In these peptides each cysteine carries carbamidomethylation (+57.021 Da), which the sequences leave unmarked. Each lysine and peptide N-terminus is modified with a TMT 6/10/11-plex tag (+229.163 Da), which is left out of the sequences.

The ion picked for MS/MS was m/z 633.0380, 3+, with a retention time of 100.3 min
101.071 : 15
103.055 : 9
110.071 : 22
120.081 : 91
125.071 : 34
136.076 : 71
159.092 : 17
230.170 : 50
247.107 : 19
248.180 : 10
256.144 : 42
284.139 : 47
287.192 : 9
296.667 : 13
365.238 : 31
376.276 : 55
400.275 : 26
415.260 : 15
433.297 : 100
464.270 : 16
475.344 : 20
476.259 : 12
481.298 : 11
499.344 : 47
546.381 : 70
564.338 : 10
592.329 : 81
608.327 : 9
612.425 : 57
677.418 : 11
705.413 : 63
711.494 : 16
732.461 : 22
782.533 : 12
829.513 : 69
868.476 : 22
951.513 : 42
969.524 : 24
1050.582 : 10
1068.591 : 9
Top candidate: SFQIYTVPWLGK (confidence 0.99)
Mods: only the fixed ones; Calculated monoisotopic mass: 1896.0915 Da; Bonds covered: 10 of 11; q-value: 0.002; Neutral mass: 1896.092 Da; Residues the ladder does not order: S1-F2
Ion assignments: 376.276 -> y1 +K; 433.297 -> y2 +G; 546.381 -> y3 +L; 732.461 -> y4 +W; 829.513 -> y5 +P; 415.260 -> y5++; 464.270 -> b2 +SF; 592.329 -> b3 +Q; 705.413 -> b4 +I; 868.476 -> b5 +Y; 969.524 -> b6 +T; 1068.591 -> b7 +V; 951.513 -> b6-H2O; 1050.582 -> b7-H2O; 564.338 -> a3; 677.418 -> a4; 256.144 -> internal-PW-CO; 284.139 -> internal-PW; 101.071 -> imm(Q); 120.081 -> imm(F); 136.076 -> imm(Y); 159.092 -> imm(W); 230.170 -> intact tag

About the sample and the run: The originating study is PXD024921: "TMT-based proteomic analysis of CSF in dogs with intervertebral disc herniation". In terms of species, the sample is from Canis lupus familiaris. Conditions of this sample: material: cerebrospinal fluid; multiplexed groups: intervertebral disc herniation and healthy control, with pooled internal standard. Digestion enzyme: trypsin. Acquisition was done on Q Exactive Plus.